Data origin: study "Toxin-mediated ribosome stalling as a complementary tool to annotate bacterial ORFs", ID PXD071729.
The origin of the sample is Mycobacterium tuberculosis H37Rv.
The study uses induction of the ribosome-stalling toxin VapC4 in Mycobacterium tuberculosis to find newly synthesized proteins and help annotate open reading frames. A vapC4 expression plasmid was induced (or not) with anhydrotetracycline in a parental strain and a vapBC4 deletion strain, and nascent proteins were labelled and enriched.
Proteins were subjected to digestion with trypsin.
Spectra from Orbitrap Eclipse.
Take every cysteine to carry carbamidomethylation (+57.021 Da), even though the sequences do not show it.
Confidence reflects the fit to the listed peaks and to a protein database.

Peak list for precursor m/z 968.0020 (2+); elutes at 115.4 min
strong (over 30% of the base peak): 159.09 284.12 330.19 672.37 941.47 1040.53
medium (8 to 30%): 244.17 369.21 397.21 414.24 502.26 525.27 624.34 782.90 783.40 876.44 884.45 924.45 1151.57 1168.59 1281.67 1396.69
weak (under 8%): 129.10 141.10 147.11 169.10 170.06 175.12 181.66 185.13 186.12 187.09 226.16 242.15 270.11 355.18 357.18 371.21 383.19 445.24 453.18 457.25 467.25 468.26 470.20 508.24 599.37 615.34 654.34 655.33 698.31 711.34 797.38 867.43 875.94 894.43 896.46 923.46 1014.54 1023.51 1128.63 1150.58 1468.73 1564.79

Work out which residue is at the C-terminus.
It is lysine (K).

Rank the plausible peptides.
LAWPADLQVGPDGLGNSPK [firm]

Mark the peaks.
mz,ion
129.10,y(1)-18
141.10,internal PA-28
147.11,y(1)
159.09,imm. W
169.10,internal PA
185.13,b(2)
226.16,y(2)-18
242.15,internal LQ
244.17,y(2)
270.11,internal GPD
284.12,internal PAD
355.18,internal AWP
357.18,internal DLQ
371.21,b(3)
383.19,internal PDGL
397.21,internal PADL
445.24,y(4)
468.26,b(4)
470.20,internal WPAD
502.26,y(5)
525.27,internal PADLQ
615.34,y(6)
624.34,internal PADLQV
655.33,y(7)-17
672.37,y(7)
782.90,y(16)(2+)
783.40,y(16)(2+) iso1
867.43,y(9)-17
875.94,y(17)(2+)
876.44,y(17)(2+) iso1
884.45,y(9)
923.46,y(10)-18
924.45,y(10)-17
941.47,y(10)
1023.51,y(11)-17
1040.53,y(11)
1150.58,y(12)-18
1151.57,y(12)-17
1168.59,y(12)
1281.67,y(13)
1396.69,y(14)
1564.79,y(16)